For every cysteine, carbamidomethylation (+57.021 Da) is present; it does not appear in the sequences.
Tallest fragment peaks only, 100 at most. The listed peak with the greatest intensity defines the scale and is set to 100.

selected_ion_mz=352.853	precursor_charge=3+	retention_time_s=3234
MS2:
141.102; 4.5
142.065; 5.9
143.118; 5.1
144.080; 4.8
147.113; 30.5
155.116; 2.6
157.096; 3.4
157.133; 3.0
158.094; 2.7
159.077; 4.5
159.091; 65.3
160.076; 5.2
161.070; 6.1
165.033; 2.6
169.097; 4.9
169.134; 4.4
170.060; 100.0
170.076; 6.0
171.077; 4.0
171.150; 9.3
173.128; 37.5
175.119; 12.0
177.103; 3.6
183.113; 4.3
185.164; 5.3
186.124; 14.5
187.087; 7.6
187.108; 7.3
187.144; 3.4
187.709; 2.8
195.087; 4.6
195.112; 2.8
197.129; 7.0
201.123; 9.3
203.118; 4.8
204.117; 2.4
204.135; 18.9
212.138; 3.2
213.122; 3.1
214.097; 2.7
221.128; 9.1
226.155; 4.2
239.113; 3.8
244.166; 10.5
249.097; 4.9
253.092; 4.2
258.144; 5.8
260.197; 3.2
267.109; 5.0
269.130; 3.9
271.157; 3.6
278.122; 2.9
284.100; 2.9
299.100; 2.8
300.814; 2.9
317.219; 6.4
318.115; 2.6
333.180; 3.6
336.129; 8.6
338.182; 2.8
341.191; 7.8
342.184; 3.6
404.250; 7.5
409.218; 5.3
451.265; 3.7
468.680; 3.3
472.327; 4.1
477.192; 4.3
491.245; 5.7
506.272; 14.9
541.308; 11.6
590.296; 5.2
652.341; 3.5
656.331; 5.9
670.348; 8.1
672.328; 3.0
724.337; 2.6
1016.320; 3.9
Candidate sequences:
#1 WTVEHSLGK [confident]
Elemental formula: C48H73N13O14
Calculated monoisotopic mass: 1055.5400 Da
Backbone bonds with an ion: 6 of 8
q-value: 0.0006
Neutral mass: 1055.537 Da
Stretches of unproven order: W1-V3
Matched peaks:
immonium W: 159.091
y1+: 147.113
y2+: 204.135
y2-H2O+: 186.124
y5+: 541.308
y6+: 670.348
y4+: 404.250
y2-NH3+: 187.108
y3+: 317.219
internal SLG: 258.144
y5++: 271.157
y6-H2O+: 652.341
internal HSL: 338.182

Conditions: Organism: Rattus norvegicus. Experimental condition: strain: Sprague-Dawley; material: liver; treatment: disulfiram; dose: 100 mg/kg body weight; medium: standard diet; time: 12 weeks. The peptides result from digestion with trypsin. Data were collected with HCD fragmentation on Q Exactive.